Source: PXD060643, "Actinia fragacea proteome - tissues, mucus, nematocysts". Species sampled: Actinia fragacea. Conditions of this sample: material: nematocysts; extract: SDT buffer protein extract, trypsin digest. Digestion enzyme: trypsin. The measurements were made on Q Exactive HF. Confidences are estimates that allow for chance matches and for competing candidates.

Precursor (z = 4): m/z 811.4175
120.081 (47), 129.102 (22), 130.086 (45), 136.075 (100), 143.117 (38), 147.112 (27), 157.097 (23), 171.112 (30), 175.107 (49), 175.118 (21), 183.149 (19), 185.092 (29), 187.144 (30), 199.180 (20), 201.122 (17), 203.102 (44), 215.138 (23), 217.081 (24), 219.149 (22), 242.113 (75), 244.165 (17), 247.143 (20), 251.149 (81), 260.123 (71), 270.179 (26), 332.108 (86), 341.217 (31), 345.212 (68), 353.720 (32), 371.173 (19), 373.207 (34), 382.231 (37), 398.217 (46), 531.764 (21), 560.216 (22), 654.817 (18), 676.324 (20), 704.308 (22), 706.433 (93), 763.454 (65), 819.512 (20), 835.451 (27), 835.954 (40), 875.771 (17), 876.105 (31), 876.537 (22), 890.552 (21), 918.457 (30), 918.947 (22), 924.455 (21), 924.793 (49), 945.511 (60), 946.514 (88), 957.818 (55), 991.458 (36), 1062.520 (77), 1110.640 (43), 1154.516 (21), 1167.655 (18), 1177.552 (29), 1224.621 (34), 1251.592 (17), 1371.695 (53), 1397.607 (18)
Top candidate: TTGIVFDSGDGVSHTVPIYE(+57.02)GYALPHAILR (15%) / TTGIVFDSGDGVSHTVPIYEGYALPH(+57.02)AILR (15%) / none of these (70%)
Positional isomers that this scan does not fully resolve.
Measured neutral mass: 3241.641 Da
Annotation for the leading candidate:
m/z 175.118: y1
m/z 706.433: y6
m/z 353.720: y6^2
m/z 819.512: y7
m/z 890.552: y8
m/z 1110.640: y10
m/z 835.451: y14^2
m/z 203.102: b2
m/z 260.123: b3
m/z 373.207: b4
m/z 185.092: b2-H2O
m/z 242.113: b3-H2O
m/z 175.107: a2
m/z 345.212: a4
m/z 270.179: GIV internal
m/z 120.081: immonium F
m/z 136.075: immonium Y
m/z 835.954: y14^2+i